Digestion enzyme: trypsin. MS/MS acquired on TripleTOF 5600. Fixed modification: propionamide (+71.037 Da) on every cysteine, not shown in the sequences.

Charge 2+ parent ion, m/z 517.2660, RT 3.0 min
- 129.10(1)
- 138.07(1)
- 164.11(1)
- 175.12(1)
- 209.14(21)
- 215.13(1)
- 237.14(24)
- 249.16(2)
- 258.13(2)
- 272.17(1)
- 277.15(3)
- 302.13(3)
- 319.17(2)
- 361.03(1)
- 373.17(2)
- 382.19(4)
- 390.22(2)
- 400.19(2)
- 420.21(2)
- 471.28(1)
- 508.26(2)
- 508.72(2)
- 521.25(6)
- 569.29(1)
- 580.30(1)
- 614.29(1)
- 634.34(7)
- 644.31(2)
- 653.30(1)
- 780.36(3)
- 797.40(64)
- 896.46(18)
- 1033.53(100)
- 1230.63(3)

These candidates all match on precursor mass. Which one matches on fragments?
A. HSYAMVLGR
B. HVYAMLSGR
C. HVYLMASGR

It's C: HVYLMASGR. Looking at matched b and y ions, we get 2 for A, 7 for B and 9 for C.

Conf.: near certain
Matched peaks: 175.12 [y1], 319.17 [y3], 521.25 [y5], 634.34 [y6], 797.40 [y7], 896.46 [y8], 237.14 [b2], 400.19 [b3], 644.31 [b5], 780.36 [y7-NH3], 382.19 [b3-H2O], 209.14 [a2], 508.26 [precursor-H2O++], 1033.53 [precursor], 277.15 [int(YL)]